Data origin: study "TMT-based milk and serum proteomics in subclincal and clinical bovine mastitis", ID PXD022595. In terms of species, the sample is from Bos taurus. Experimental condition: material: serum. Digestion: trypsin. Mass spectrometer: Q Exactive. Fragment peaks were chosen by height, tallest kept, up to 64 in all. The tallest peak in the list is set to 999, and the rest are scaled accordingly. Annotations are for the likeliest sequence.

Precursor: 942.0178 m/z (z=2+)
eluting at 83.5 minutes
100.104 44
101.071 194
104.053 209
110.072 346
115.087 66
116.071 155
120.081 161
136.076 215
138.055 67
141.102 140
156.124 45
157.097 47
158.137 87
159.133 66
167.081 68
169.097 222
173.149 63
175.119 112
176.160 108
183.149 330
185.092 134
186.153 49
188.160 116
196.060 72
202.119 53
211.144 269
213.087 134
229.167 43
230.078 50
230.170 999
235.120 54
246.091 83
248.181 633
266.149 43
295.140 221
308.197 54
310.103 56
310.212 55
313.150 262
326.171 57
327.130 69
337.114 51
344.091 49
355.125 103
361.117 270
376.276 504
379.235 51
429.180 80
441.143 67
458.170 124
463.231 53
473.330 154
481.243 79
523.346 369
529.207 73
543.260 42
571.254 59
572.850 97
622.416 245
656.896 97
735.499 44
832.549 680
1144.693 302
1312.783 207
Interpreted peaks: 376.28 (y_1), 523.35 (y_2), 622.42 (y_3), 735.50 (y_4), 832.55 (y_5), 1144.69 (y_8), 572.85 (y_8++), 1312.78 (y_10), 656.90 (y_10++), 246.09 (b_2), 361.12 (b_3), 458.17 (b_4), 571.25 (b_5), 344.09 (b_3-NH3), 441.14 (b_4-NH3), 543.26 (a_5), 266.15 (int(PAP)), 295.14 (int(PSQ-H2O)), 308.20 (int(PLP)), 310.21 (int(PIV)), 313.15 (int(PSQ)), 326.17 (int(DPL)), 327.13 (int(NDP)), 379.24 (int(PLPA)), 481.24 (int(PAPSQ)), 101.07 (imm Q), 104.05 (imm M), 120.08 (imm F), 230.17 (intact tag)
Best hit: MNDPLPAPSQPIVFK[+229.1629]
Est. probability: 99%
PTMs: a TMT 6/10/11-plex tag on K15 | Monoisotopic mass: 1882.0225 Da | Bond coverage: 10 of 14 | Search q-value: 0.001 | Order not shown by the fragments: M1-N2, P6-A7, P8-Q10